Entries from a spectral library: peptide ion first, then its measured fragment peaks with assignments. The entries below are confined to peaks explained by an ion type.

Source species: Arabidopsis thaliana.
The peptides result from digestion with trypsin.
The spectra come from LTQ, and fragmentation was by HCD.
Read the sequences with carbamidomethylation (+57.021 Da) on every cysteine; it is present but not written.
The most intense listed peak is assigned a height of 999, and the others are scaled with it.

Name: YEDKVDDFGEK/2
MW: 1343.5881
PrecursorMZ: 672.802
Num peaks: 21
102.055 188 Imm-E
120.081 238 Imm-F
129.102 920 y1-H2O
130.086 302 y1-NH3
136.075 999 Imm-Y
147.113 767 y1
258.143 354 y2-H2O
265.118 557 a2
293.113 309 b2
330.128 177 internal VDD
333.177 156 y3
408.141 130 b3
480.245 553 y4
526.746 279 y9++
582.264 164 y10-H2O++
595.275 143 y5
635.303 139 b5
663.804 123 p-H2O++
710.295 295 y6
809.369 384 y7
1052.485 352 y9
Assignment confidence: firm

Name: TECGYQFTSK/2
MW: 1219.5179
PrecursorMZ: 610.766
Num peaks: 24
101.071 127 Imm-Q
102.055 85 Imm-E
120.081 72 Imm-F
129.102 248 y1-H2O
130.086 126 y1-NH3
133.043 387 Imm-C(cam)
136.075 199 Imm-Y
147.113 316 y1
203.102 999 a2
218.059 90 internal CG
231.097 542 b2
234.145 179 y2
292.128 44 internal YQ
335.192 172 y3
349.152 69 internal GYQ
381.124 76 internal CGY
482.261 202 y4
486.715 45 y8-H2O++
495.720 172 y8++
509.180 54 internal CGYQ
593.291 112 y5-NH3
773.382 112 y6
830.402 354 y7
990.433 492 y8
Assignment confidence: firm

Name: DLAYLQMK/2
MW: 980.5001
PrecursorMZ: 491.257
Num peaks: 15
101.071 56 Imm-Q
129.102 213 y1-H2O
130.086 110 y1-NH3
136.076 448 Imm-Y
147.113 244 y1
201.123 999 a2
229.118 308 b2
278.153 109 y2
300.154 62 b3
348.190 57 internal LAY
405.211 51 internal YLQ
406.212 53 y3
519.300 95 y4
682.355 110 y5
753.396 253 y6
Assignment confidence: firm